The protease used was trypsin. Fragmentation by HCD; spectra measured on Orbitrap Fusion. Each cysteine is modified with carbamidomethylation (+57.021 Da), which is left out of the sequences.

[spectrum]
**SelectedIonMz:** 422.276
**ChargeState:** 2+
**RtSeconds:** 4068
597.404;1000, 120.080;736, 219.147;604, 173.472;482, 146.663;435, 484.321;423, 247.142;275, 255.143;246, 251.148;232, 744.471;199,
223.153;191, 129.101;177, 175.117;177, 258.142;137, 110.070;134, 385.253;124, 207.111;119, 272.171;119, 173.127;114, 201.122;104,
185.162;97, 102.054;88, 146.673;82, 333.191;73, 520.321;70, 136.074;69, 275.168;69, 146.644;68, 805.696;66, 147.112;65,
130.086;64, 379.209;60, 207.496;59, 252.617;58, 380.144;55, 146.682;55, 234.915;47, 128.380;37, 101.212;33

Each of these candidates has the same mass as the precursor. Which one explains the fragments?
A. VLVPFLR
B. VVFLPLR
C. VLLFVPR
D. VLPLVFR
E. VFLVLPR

E.

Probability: 0.99
Peak assignments: 120.080 is imm F, 175.117 is y1, 219.147 is a2, 247.142 is b2, 255.143 is y2-NH3, 272.171 is y2, 385.253 is y3, 484.321 is y4, 597.404 is y5, 744.471 is y6